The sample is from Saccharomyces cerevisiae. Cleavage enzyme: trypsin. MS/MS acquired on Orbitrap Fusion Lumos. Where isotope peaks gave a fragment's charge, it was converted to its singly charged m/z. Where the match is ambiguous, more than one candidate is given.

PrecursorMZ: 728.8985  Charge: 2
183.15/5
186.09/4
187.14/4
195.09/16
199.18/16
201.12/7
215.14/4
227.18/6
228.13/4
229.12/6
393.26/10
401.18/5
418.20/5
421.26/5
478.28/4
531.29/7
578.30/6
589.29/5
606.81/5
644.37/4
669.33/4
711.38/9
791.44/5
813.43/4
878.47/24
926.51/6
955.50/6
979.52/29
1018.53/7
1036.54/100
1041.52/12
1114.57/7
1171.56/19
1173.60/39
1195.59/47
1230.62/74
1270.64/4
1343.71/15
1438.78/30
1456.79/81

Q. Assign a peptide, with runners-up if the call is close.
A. LIGHGTSFLLQDR
Confidence: near certain, 99%

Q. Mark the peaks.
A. y3 = 418.20; y4 = 531.29; y5 = 644.37; y6 = 791.44; y7 = 878.47; y8 = 979.52; y9 = 1036.54; y10 = 1173.60; y11 = 1230.62; y12 = 1343.71; b2 = 227.18; b4 = 421.26; b5 = 478.28; b8 = 813.43; b9 = 926.51; y3-NH3 = 401.18; y9-H2O = 1018.53; y10-H2O²⁺ = 578.30; y11-H2O²⁺ = 606.81; a2 = 199.18; a4 = 393.26; precursor = 1456.79; int GH = 195.09

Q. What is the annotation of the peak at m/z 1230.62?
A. The peak at m/z 1230.62 belongs to y11, i.e. the last 11 residues (GHGTSFLLQDR), charge 1+.

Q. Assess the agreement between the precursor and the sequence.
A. Error -0.7 ppm vs. calculated m/z 728.8990.